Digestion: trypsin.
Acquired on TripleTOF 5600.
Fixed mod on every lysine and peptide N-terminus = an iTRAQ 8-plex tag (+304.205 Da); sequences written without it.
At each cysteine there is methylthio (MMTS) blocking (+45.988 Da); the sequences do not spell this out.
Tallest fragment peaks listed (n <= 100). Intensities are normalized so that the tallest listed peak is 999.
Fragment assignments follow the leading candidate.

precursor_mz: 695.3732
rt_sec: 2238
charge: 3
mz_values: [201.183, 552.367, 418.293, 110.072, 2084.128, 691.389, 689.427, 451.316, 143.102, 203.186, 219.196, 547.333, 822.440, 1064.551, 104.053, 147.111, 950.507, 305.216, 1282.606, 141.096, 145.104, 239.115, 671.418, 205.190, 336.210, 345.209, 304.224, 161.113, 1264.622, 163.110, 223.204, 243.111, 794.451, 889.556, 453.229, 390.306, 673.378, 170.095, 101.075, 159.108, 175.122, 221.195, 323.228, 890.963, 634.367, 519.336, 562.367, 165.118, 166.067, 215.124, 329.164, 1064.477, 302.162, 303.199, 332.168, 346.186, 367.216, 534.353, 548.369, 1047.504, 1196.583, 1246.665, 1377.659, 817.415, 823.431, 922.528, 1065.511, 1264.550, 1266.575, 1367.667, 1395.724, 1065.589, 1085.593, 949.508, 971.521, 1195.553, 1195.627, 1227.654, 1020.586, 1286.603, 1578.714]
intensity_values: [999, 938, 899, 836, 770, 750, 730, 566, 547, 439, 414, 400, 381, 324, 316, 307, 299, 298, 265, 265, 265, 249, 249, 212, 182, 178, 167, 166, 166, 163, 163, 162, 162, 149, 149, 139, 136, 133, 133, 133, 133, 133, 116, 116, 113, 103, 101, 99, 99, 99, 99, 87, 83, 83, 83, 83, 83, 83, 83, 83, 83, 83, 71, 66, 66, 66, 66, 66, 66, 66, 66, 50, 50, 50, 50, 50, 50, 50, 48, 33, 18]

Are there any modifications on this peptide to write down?
No.

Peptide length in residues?
Its length is 13 residues.

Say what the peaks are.
104.05 Imm-M | 110.07 Imm-H | 239.12 int HT | 243.11 int QN | 336.21 y3-H2O++ | 345.21 y3++ | 390.31 a1 | 418.29 b1 | 451.32 y1 | 519.34 a2 | 534.35 y2-H2O | 547.33 b2 | 552.37 y2 | 634.37 b3 | 671.42 y3-H2O | 673.38 b4-H2O | 689.43 y3 | 691.39 b4 | 817.42 b12++ | 822.44 b5 | 889.56 y5 | 950.51 b6 | 1020.59 y6 | 1047.50 b7-NH3 | 1064.55 b7 | 1195.55 b8 | 1264.62 b9-H2O | 1282.61 b9 | 1377.66 b10-H2O

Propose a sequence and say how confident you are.
LESGMQNMSIHTK (confidence 0.99)

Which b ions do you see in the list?
b1, b2, b3, b4, b5, b6, b7, b8, b9 and b12.

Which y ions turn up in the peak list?
y1, y2, y3, y5 and y6.